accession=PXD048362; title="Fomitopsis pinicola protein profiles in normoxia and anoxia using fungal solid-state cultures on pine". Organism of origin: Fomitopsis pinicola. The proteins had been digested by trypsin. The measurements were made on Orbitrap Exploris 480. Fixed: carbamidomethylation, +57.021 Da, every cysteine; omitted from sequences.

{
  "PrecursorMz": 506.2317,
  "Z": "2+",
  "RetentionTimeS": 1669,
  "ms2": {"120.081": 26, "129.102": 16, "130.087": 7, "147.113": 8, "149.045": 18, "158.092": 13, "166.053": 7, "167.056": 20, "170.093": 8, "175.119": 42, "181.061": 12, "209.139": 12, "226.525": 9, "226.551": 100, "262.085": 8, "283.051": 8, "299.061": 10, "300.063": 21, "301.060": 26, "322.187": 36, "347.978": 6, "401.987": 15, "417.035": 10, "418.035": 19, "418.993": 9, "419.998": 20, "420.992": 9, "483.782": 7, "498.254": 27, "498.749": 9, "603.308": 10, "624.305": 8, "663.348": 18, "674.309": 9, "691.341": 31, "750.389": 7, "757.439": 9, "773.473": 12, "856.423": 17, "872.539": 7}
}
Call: NM[Oxidation]FLAEDR
Confidence: 90%
Mass error: -0.3 ppm | Explained intensity: 16% | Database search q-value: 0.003 | Order taken from the database: N1-M2, L4-D7
Ion assignments:
imm F: 120.081
y1-NH3: 158.092
y1: 175.119
b2: 262.085
y5: 603.308
y6: 750.389